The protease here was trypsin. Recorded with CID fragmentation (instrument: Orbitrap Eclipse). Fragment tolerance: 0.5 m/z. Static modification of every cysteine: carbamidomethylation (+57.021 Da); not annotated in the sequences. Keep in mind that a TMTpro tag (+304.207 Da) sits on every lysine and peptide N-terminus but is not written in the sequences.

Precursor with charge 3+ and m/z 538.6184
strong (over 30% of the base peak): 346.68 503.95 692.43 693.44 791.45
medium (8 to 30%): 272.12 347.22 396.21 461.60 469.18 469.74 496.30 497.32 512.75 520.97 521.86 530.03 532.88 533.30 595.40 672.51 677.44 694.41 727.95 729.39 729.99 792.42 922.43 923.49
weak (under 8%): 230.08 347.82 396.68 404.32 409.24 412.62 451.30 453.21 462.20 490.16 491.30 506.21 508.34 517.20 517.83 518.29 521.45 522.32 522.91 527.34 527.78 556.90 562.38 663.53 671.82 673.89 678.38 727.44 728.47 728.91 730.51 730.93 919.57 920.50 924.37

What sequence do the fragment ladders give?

The precursor at m/z 538.6184, charge 3+, has a neutral mass of 1612.833 Da.

y-ion ladder, read starting at the C-terminus, from H2O plus a proton (19.018):
y2 272.12: +253.10 = possibly P + R (order not shown)
y3 409.24: +137.12 = H
y4 496.30: +87.06 = S
y5 595.40: +99.10 = V
y6 692.43: +97.03 = P
Interval from the last y ion to the full peptide (MH+): 921.41 = a gap, left open

b ions: N-terminus first, starting mass one proton (1.007):
b1 404.32: +403.31 = V with the terminal +304.21
b2 491.30: +86.98 = S
b(n) 677.44: +186.14 = possibly W, or A + D, or E + G, or S + V (order not shown)
b(n) 791.45: +114.01 = N
b(n) 922.43: +130.98 = M

From these steps alone: VS[186.14]NMPVSH[253.10].

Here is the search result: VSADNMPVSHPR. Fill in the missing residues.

AD accounts for the 186.14 gap (calc. 186.064).
PR accounts for the 253.10 gap (calc. 253.154).
The whole peptide comes to 1612.832 Da, against 1612.833 measured.

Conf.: very high, 99%
Assigned peaks: 272.12 [y2+] | 346.68 [y6++] | 396.21 [b5++] | 404.32 [b1+] | 409.24 [y3+] | 469.18 [y8++] | 491.30 [b2+] | 496.30 [y4+] | 532.88 [parent-H2O+++] | 595.40 [y5+] | 677.44 [b4+] | 678.38 [b4+ isotope] | 692.43 [y6+] | 791.45 [b5+] | 792.42 [b5+ isotope] | 922.43 [b6+] | 923.49 [b6+ isotope]